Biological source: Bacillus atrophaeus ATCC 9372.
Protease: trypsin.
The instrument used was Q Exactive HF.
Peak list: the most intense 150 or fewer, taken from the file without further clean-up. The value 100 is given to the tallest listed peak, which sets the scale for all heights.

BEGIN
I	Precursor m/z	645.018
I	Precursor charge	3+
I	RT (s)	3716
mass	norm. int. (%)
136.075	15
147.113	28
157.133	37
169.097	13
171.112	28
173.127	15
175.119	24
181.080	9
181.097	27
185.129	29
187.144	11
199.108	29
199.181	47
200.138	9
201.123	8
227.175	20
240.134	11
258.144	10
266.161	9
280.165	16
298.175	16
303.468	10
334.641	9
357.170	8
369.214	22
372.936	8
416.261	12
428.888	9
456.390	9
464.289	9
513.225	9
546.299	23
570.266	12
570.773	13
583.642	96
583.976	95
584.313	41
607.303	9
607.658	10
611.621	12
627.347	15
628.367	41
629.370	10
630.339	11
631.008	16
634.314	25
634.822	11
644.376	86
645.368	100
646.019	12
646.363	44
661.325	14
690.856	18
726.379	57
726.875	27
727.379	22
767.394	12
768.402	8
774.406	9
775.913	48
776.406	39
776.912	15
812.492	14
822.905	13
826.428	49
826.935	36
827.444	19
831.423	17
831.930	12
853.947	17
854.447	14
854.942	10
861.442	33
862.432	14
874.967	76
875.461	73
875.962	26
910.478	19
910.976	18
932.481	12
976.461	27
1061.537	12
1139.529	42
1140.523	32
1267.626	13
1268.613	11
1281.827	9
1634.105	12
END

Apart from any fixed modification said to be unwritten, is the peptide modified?
No, none.

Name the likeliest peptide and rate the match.
IAPTVALKYDSLDNKER (very high)

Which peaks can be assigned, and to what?
583.642	y15³⁺
583.976	y15³⁺+i
874.967	y15²⁺
875.461	y15²⁺+i
726.379	y12²⁺
826.428	y14²⁺
775.913	y13²⁺
1139.529	y9
584.313	y15³⁺+2i
157.133	a2
826.935	y14²⁺+i
861.442	y7
1140.523	y9+i
185.129	b2
199.108	internal-PT
171.112	internal-VA
181.097	internal-PT-H2O
726.875	y12²⁺+i
976.461	y8
875.962	y15²⁺+2i
634.314	y10²⁺
175.119	y1
546.299	y4
369.214	internal-APTV
727.379	y12²⁺+2i
827.444	y14²⁺+2i
910.478	y16²⁺
690.856	y11²⁺
910.976	y16²⁺+i
280.165	internal-PTV-H2O
298.175	internal-PTV
173.127	internal-TV-CO
136.075	Y immonium
661.325	y5
1267.626	y10
570.773	y9²⁺+i
169.097	internal-AP
767.394	y13-NH3²⁺
570.266	y9²⁺
240.134	internal-KE-H2O
258.144	internal-KE
464.289	b5-H2O
774.406	y6
201.123	internal-TV